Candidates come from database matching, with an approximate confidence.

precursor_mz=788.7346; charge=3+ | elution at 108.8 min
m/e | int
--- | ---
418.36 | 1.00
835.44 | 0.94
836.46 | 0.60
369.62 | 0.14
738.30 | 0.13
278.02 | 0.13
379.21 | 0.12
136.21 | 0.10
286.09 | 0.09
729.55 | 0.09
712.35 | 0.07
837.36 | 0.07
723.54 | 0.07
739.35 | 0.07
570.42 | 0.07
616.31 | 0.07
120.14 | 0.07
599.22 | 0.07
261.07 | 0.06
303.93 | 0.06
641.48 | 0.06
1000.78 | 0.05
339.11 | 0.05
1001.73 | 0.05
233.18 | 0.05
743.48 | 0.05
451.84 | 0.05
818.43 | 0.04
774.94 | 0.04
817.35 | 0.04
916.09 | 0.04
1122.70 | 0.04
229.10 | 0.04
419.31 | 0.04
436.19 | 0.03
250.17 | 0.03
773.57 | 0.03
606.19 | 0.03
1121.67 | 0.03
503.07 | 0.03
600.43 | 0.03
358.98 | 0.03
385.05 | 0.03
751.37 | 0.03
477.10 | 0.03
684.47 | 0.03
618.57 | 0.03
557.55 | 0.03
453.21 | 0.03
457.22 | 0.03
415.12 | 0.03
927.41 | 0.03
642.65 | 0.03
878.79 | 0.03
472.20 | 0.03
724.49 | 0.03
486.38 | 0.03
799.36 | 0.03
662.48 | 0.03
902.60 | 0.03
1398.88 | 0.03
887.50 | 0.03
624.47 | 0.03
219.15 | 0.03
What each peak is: 120.14 -> immonium F, 136.21 -> immonium Y, 250.17 -> a2+, 261.07 -> b2-NH3+, 278.02 -> b2+, 369.62 -> y6++, 379.21 -> y3+, 418.36 -> y7++, 557.55 -> b11++, 616.31 -> b6+, 641.48 -> y5+, 642.65 -> y5+ M+1, 712.35 -> b7-NH3+, 729.55 -> b7+, 738.30 -> y6+, 739.35 -> y6+ M+1, 817.35 -> y7-H2O+, 835.44 -> y7+, 836.46 -> y7+ M+1
ID: YNPGALIGDVISDTLPPFDFGR
How sure: highly likely
Modified residues: none; Calculated monoisotopic mass: 2363.1798 Da; Precursor error: +0.9 ppm; Bonds covered: 8 of 21; Order not fixed by the main ion series: Y1-N2, P3-L6, G8-I11, S12-L15, F18-D19, F20-R22

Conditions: Biological source: Methylorubrum extorquens PA1. Experimental condition: strain: PA1; material: bacterial cells. Digestion was done with trypsin. Measured on Orbitrap Fusion (HCD). Fragments were measured at unit resolution, so match them within 0.5 m/z.